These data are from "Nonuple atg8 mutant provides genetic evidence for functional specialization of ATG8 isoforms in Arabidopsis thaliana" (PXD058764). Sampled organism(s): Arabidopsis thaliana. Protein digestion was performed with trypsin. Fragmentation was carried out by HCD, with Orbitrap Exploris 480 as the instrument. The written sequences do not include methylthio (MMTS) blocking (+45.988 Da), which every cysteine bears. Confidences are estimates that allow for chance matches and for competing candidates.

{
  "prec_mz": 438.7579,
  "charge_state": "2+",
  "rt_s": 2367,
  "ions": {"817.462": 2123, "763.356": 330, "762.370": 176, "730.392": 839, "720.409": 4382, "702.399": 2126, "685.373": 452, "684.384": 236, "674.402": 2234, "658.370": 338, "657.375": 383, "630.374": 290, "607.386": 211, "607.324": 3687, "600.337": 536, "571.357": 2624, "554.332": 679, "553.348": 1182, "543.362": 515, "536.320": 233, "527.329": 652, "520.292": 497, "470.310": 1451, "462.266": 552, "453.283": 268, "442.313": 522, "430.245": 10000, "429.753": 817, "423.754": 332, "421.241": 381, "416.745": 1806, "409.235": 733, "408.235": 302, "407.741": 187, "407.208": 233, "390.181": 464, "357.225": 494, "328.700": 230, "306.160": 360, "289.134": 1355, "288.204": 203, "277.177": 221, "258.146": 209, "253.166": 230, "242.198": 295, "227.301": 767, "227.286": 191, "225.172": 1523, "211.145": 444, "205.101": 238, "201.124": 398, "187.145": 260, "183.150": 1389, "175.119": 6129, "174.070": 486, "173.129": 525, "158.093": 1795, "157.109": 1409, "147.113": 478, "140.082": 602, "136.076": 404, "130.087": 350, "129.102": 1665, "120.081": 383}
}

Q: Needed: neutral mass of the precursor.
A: Take the m/z, subtract 1.00728, multiply what remains by 2, and you get 875.501 Da.

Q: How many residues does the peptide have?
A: It has 7 residues.

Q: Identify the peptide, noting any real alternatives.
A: RISLTMR, probability 0.99

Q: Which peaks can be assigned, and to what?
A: 175.119 -> y1+, 306.160 -> y2+, 407.208 -> y3+, 520.292 -> y4+, 607.324 -> y5+, 720.409 -> y6+, 357.225 -> b3+, 470.310 -> b4+, 571.357 -> b5+, 702.399 -> b6+, 157.109 -> y1-H2O+, 158.093 -> y1-NH3+, 289.134 -> y2-NH3+, 390.181 -> y3-NH3+, 253.166 -> b2-NH3+, 453.283 -> b4-NH3+, 553.348 -> b5-H2O+, 554.332 -> b5-NH3+, 277.177 -> b5-H2O++, 684.384 -> b6-H2O+, 685.373 -> b6-NH3+, 242.198 -> a2+, 442.313 -> a4+, 543.362 -> a5+, 674.402 -> a6+, 429.753 -> precursor-H2O++, 430.245 -> precursor-NH3++, 173.129 -> int IS-CO, 201.124 -> int IS